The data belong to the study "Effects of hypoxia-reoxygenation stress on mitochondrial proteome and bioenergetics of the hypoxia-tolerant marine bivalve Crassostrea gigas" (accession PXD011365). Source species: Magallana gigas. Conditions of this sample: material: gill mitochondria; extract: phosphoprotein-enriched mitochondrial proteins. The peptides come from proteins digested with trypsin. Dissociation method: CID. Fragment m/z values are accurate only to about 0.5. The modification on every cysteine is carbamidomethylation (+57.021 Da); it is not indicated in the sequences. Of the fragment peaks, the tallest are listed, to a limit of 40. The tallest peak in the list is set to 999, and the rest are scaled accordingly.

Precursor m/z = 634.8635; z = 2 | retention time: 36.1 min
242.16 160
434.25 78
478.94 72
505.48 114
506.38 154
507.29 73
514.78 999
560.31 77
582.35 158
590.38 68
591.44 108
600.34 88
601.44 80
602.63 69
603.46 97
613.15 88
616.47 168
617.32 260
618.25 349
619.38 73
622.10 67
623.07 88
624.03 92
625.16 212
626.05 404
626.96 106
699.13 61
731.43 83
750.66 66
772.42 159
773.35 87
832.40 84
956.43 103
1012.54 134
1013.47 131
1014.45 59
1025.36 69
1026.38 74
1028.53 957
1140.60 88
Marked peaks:
618.25,y5
731.43,y6 +L
1012.54,y9 +PAI
1140.60,y11 +GA
750.66,b8
600.34,y5-H2O
626.05,p-H2O 2+
619.38,y5 M+1
Putative peptide: KGAPAILVENEK - 0.90
PTMs: none; Monoisotopic mass: 1267.7136 Da; Backbone bonds with an ion: 5 of 11